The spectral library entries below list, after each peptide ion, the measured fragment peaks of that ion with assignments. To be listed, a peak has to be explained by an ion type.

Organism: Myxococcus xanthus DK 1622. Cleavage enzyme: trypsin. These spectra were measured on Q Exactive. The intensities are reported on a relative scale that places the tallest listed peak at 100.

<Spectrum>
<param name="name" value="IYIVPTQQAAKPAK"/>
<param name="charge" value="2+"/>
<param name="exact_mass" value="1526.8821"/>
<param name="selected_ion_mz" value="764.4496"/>
<m_z>277.155 1039.590 390.239 249.160 520.300 136.076 315.202 1138.663 129.102 597.300 376.222 443.298 1251.740 569.830 185.164 526.262 489.307 455.225 213.159 147.113 942.537 461.309 585.371 1021.581 824.461 514.337 511.291 218.151 199.108 130.087</m_z>
<intensity>100 75 43 24 21 14 12 12 11 9 7 6 6 6 5 5 5 3 2 2 2 2 2 2 2 2 2 2 1 1</intensity>
<label>"b2" "y10" "b3" "a2" "y10++" "imm. Y" "y3" "y11" "y1-H2O" "int(PTQQAA)" "int(YIV)" "y4" "y12" "y11++" "int(IV-CO)" "int(PTQQA)" "b4" "int(PTQQ)" "int(IV)" "y1" "y9" "a4" "y6" "y10-H2O" "y8-NH3" "y5" "y10-H2O++" "y2" "int(PT)" "y1-NH3"</label>
</Spectrum>
Est. probability: 99%

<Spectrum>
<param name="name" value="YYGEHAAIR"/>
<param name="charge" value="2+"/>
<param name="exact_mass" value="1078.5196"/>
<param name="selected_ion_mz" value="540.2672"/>
<m_z>136.076 299.139 753.401 175.119 86.097 458.734 110.072 284.172 567.338 377.205 430.275 916.456 359.240 327.133 112.087 102.055 84.045 384.156 696.378 288.204 324.129 158.092</m_z>
<intensity>100 55 47 32 31 27 24 20 20 18 15 10 9 8 8 8 4 3 3 3 2 2</intensity>
<label>"imm. Y" "a2" "y7" "y1" "imm. L/I" "y8++" "imm. H" "y5++" "y5" "y7++" "y4" "y8" "y3" "b2" "imm. R-NH3" "imm. E" "imm. E-H2O" "b3" "y6" "y2" "int(GEH)" "y1-NH3"</label>
</Spectrum>
Est. probability: 99%